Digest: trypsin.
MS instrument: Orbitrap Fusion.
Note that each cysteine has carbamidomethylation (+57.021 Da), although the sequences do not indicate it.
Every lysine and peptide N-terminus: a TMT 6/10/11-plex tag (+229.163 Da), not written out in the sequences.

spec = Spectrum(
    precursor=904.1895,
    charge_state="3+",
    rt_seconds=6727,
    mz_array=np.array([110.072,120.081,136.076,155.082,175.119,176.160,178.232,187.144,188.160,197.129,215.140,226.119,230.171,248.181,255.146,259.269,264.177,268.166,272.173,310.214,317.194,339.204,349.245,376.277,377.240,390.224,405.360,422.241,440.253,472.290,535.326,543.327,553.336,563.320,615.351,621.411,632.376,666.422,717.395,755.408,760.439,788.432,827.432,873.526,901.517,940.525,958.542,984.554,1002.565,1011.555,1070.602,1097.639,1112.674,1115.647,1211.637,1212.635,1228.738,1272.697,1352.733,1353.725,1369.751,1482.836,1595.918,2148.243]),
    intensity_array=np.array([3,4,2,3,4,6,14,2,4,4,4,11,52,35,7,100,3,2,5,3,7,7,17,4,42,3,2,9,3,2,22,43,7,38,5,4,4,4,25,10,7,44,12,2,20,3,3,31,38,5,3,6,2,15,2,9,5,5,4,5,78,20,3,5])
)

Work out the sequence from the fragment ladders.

For the precursor at m/z 904.1895 in charge state 3+, the neutral mass is 2709.547 Da.

With water plus a proton (19.018) as the starting point, the y ladder from the C-terminus reads:
y1 175.119: +156.101 = R
y2 272.173: +97.054 = P
y4 472.290: +200.117 = a gap, perhaps L/I + S, or T + V
y5 543.327: +71.037 = A
y7 755.408: +212.081 = a gap, perhaps D + P
y8 1112.674: +357.266 = K(+229.16)
y9 1272.697: +160.023 = C(+57.02)
y10 1369.751: +97.054 = P
y11 1482.836: +113.085 = L/I
y12 1595.918: +113.082 = L/I
y 2148.243: +552.325 = a gap that this step does not resolve
From the end of the y ladder to the whole peptide (MH+): 562.31 = a gap, perhaps F + W, after taking off the terminal +229.16

b ions read from the N-terminal end; the starting point is a proton (1.007):
b1 377.240: +376.233 = F with the terminal +229.16
b2 563.320: +186.080 = W
b4 717.395: +154.075 = a gap, perhaps G + P
b5 788.432: +71.037 = A
b6 901.517: +113.085 = L/I
b7 1002.565: +101.048 = T
b8 1115.647: +113.082 = L/I
b9 1228.738: +113.091 = L/I

Partial sequence: FW<154.075>ALTLLLPCK<212.081>A<200.117>PR. Mass does not tell L from I, so L stands for either.

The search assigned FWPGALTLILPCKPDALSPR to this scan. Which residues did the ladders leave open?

The gap of 154.075 is PG, calculated 154.074.
The gap of 212.081 is PD, calculated 212.080.
The gap of 200.117 is LS, calculated 200.116.
Total: 2709.545 Da calculated, 2709.547 Da from the precursor.

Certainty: very high
Ion assignments: 120.081 is imm(F) | 155.082 is internal-PG | 175.119 is y1 | 187.144 is internal-LT-CO | 197.129 is internal-LT-H2O | 215.140 is internal-LT | 226.119 is internal-PGA | 230.171 is whole tag | 255.146 is y2-NH3 | 272.173 is y2 | 339.204 is internal-PGAL | 349.245 is a1 | 377.240 is b1 | 440.253 is internal-PGALT | 472.290 is y4 | 535.326 is a2 | 543.327 is y5 | 553.336 is internal-PGALTL | 563.320 is b2 | 615.351 is internal-PCK | 632.376 is a3 | 717.395 is b4 | 755.408 is y7 | 760.439 is a5 | 788.432 is b5 | 827.432 is internal-PCKPD | 873.526 is a6 | 901.517 is b6 | 984.554 is b7-H2O | 1002.565 is b7 | 1097.639 is b8-H2O | 1112.674 is y8 | 1115.647 is b8 | 1228.738 is b9 | 1272.697 is y9 | 1352.733 is y10-NH3 | 1353.725 is y10-NH3 iso1 | 1369.751 is y10 | 1482.836 is y11 | 1595.918 is y12 | 2148.243 is y18